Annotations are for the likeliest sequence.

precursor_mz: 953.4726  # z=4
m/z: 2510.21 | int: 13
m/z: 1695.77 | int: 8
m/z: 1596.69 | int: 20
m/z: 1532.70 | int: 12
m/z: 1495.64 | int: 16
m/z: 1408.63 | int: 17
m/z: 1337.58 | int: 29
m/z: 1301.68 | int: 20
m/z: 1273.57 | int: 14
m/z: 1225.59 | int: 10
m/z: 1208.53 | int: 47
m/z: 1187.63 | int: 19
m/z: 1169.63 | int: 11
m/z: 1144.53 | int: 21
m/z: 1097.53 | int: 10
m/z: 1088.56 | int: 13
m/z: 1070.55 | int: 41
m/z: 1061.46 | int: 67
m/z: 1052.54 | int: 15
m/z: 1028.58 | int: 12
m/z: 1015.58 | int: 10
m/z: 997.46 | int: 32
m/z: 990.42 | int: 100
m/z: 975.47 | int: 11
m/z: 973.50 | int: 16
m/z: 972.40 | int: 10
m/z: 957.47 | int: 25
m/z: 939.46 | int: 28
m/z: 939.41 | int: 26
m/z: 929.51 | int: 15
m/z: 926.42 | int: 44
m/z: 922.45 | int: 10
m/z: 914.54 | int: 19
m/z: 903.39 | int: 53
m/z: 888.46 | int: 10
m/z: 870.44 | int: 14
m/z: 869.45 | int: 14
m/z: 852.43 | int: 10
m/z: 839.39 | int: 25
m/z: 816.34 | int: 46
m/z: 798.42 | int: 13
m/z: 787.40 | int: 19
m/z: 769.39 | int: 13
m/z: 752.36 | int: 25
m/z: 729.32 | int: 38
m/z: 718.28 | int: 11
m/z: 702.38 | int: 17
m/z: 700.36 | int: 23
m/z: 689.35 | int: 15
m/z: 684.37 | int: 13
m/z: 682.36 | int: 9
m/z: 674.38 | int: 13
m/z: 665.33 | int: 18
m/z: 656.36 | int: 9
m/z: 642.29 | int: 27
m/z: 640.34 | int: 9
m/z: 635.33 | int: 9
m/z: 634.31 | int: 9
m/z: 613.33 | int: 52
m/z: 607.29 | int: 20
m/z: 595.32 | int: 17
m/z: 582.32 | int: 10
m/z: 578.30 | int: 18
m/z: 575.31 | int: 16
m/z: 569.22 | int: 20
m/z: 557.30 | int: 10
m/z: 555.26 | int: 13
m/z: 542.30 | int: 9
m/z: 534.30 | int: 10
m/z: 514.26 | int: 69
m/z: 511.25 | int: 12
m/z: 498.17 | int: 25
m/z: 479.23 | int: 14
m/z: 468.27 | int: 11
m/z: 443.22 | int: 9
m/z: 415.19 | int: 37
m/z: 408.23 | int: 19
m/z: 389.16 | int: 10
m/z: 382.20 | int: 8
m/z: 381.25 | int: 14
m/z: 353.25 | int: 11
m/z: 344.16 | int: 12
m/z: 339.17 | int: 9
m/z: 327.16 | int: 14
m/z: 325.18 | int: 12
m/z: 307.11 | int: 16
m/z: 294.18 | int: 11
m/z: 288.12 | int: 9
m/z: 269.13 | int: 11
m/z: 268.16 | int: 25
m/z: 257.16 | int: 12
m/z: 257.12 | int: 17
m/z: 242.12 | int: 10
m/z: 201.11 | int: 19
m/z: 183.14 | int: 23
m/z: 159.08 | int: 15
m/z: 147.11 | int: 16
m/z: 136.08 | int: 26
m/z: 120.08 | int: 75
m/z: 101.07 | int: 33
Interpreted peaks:
mz,ion
294.18,y2 +FK
408.23,y3 +N
555.26,y4 +M[Oxidation]
642.29,y5 +S
729.32,y6 +S
816.34,y7 +S
903.39,y8 +S
990.42,y9 +S
1061.46,y10 +A
1208.53,y11 +F
1337.58,y12 +E
1408.63,y13 +A
1495.64,y14 +S
1596.69,y15 +T
1695.77,y16 +V
2510.21,y24
159.08,b2 +AS
415.19,b4 +QQ
514.26,b5 +V
613.33,b6 +V
700.36,b7 +S
787.40,b8 +S
888.46,b9 +T
975.47,b10 +S
1088.56,b11 +L
1187.63,b12 +V
1301.68,b13 +N
578.30,y5-CH4SO
665.33,y6-CH4SO
752.36,y7-CH4SO
926.42,y9-CH4SO
972.40,y9-H2O
997.46,y10-CH4SO
1144.53,y11-CH4SO
1273.57,y12-CH4SO
1532.70,y15-CH4SO
839.39,y16-H2O^2+
269.13,b3-H2O
595.32,b6-H2O
682.36,b7-H2O
769.39,b8-H2O
870.44,b9-H2O
957.47,b10-H2O
1070.55,b11-H2O
1169.63,b12-H2O
288.12,int SAE
344.16,int SQQ
389.16,int TSAE
443.22,int SQQV
101.07,imm(Q)
120.08,imm(F)
First choice: ASQQVVSSTSLVNPLGISSFIVTSAEFASSSSSM[Oxidation]NFK
Estimated probability: 0.99
Modified residues: oxidation on M34; Calculated mass: 3809.8670 Da; Mass error: -1.5 ppm; Bond coverage: 26 of 36; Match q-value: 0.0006; Stretches of unproven order: A1-S2, P14-I21, F36-K37

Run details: Digested with trypsin.